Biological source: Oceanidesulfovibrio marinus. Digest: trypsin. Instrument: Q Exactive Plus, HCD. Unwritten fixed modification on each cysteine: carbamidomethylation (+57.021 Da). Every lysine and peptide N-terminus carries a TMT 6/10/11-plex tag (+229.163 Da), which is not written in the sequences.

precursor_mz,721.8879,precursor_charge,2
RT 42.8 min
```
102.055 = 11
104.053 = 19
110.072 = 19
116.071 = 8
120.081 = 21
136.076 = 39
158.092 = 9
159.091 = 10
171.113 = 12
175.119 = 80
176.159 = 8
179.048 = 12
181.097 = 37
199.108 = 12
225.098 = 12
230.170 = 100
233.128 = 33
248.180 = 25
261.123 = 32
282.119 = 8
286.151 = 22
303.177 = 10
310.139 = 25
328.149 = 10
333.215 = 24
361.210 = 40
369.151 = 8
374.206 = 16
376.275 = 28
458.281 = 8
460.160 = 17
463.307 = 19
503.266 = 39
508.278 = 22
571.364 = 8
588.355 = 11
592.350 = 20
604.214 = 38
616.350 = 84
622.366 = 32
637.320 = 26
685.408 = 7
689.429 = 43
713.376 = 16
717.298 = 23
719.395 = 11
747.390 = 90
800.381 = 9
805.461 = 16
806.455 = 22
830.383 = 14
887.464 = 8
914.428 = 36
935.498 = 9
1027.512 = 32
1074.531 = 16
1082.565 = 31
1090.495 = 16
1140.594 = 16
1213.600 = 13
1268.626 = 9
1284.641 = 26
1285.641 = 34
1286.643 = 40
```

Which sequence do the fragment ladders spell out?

Precursor at m/z 721.8879 and 2+, hence neutral mass 1441.761 Da.

Reading the y ions from the C-terminus, with water plus a proton (19.018) as the start:
y1 175.119: +156.101 = R
y2 303.177: +128.058 = Q
y? 806.455: +503.278 = residues not identified by this step
y? 935.498: +129.043 = E
y? 1082.565: +147.067 = F
Subtracting the last y ion from MH+: 360.20 = M with the terminal +229.16

b ladder, read from the N-terminal end, beginning with a proton (1.007):
b1 361.210: +360.203 = M with the terminal +229.16
b2 508.278: +147.068 = F
b3 637.320: +129.042 = E
b4 800.381: +163.061 = Y
b5 914.428: +114.047 = N
b6 1027.512: +113.084 = L/I
b7 1140.594: +113.082 = L/I
Last b -> MH+ - H2O (whole peptide): 284.16 = maybe Q + R; order not shown

Peptide matched to the spectrum: MFEYNLIQR, computed mass 1441.759 Da. Caveat: nothing in these steps tells L from I.

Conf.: 99%
Peak assignments: 175.119 [y1], 303.177 [y2], 806.455 [y6], 935.498 [y7], 1082.565 [y8], 361.210 [b1], 508.278 [b2], 637.320 [b3], 800.381 [b4], 914.428 [b5], 1027.512 [b6], 1140.594 [b7], 158.092 [y1-NH3], 286.151 [y2-NH3], 333.215 [a1], 713.376 [prec-NH3(2+)], 102.055 [E immonium], 104.053 [M immonium], 120.081 [F immonium], 136.076 [Y immonium], 230.170 [cleaved tag]